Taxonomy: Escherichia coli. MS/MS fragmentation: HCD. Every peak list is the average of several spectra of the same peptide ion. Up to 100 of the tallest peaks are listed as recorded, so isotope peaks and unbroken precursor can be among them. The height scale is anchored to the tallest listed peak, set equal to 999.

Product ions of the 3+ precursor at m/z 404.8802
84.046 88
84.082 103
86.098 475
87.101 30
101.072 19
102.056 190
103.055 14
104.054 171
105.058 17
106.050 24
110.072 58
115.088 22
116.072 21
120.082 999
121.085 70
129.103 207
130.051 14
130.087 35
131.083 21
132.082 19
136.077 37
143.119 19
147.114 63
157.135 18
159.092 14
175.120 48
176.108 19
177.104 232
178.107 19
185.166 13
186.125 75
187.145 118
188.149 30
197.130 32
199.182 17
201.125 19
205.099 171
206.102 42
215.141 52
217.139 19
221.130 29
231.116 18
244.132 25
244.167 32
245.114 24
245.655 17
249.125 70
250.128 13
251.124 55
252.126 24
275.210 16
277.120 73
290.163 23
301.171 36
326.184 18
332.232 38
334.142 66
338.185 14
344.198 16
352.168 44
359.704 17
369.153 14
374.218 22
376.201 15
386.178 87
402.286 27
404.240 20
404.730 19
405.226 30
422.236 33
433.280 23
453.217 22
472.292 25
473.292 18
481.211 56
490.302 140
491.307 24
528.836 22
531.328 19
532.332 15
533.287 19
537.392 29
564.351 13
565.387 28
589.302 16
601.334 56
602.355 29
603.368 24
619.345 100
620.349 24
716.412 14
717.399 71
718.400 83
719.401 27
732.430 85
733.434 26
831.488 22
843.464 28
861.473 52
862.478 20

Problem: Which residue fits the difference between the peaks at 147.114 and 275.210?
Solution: Observed difference: 128.096. Matching residue: lysine (K). Residue mass: 128.095.

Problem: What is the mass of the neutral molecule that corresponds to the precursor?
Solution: In daltons, 1211.619, from (m/z − 1.00728) × 3.

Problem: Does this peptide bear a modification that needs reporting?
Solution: Nope.

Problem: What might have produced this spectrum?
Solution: FGFEIEGTGKK
Posterior probability: 99%

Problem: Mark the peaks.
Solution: 84.046 = imm(E-H2O), 84.082 = imm(K-NH3), 86.098 = imm(L/I), 87.101 = imm(L/I) 13C, 102.056 = imm(E), 120.082 = imm(F), 121.085 = imm(F) 13C, 129.103 = y1-H2O, 130.087 = y1-NH3, 147.114 = y1, 177.104 = a2, 178.107 = a2 13C, 186.125 = internal GK, 205.099 = b2, 206.102 = b2 13C, 245.655 = y5 2+, 249.125 = internal FE-CO, 250.128 = internal FE-CO 13C, 275.210 = y2, 277.120 = internal FE, 301.171 = y6-H2O 2+, 332.232 = y3, 334.142 = internal GFE, 344.198 = internal GTGK, 352.168 = b3, 422.236 = y8-H2O 2+, 433.280 = y4, 453.217 = a4, 472.292 = y5-H2O, 481.211 = b4, 490.302 = y5, 491.307 = y5 13C, 533.287 = y10 2+, 601.334 = y6-H2O, 619.345 = y6, 620.349 = y6 13C, 732.430 = y7, 733.434 = y7 13C, 843.464 = y8-H2O, 861.473 = y8, 862.478 = y8 13C

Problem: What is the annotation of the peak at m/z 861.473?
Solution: m/z 861.473 is due to y8, that is, the last 8 residues (EIEGTGKK), charge 1+.

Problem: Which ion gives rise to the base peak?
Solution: m/z: 120.082 | Ion: imm(F) | Description: the immonium ion of phenylalanine

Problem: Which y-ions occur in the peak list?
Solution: y1, y2, y3, y4, y5, y6, y7, y8 and y10.